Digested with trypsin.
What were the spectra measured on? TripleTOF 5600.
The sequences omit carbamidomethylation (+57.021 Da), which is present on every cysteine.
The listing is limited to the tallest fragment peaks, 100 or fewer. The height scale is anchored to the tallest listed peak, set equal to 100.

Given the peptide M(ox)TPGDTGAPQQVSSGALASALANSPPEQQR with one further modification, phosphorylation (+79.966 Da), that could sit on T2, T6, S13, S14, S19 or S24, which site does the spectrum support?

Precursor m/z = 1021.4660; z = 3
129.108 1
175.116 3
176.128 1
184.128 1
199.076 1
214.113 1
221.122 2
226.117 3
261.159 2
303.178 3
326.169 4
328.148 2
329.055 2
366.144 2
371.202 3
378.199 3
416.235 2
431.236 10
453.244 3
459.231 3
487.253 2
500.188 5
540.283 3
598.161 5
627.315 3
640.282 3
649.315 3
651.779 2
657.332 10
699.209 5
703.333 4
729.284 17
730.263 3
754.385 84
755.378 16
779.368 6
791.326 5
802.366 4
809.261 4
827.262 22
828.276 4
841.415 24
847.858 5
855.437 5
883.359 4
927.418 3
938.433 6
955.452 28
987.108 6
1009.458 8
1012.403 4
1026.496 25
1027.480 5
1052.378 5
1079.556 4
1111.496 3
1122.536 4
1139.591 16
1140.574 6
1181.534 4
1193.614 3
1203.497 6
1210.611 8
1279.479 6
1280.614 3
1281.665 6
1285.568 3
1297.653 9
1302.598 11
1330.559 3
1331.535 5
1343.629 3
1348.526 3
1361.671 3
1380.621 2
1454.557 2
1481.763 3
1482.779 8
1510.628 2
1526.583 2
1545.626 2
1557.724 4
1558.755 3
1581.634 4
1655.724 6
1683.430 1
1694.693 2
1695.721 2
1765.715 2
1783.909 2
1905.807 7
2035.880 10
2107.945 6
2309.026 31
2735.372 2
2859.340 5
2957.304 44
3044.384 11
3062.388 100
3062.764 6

The location is T2: M(ox)T(ph)PGDTGAPQQVSSGALASALANSPPEQQR. It is T2, and not T6, that fits b2 at 329.055 and b5 at 598.161. Ion(s) b5 at 598.161, b8 at 827.262 and b12 at 1279.479: match for T2, no match for S13. Ion(s) b5 at 598.161, b8 at 827.262 and b12 at 1279.479: match for T2, no match for S14.

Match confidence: 99%
Annotated peaks:
175.116,y1
303.178,y2
431.236,y3
657.332,y5
754.385,y6
841.415,y7
955.452,y8
1026.496,y9
1139.591,y10
1210.611,y11
1297.653,y12
1481.763,y14
1783.909,y18
329.055,b2
598.161,b5
699.209,b6
827.262,b8
1052.378,b10
1279.479,b12
1581.634,b16
1694.693,b17
1765.715,b18
2107.945,b22
2309.026,b24
938.433,y8-NH3
1009.458,y9-NH3
1122.536,y10-NH3
1193.614,y11-NH3
1280.614,y12-NH3
500.188,b5-H3PO4
729.284,b8-H3PO4
809.261,b8-H2O
1181.534,b12-H3PO4
1348.526,b13-H2O
1905.807,b20-H2O
3062.388,precursor
226.117,internal PQ
453.244,internal PQQV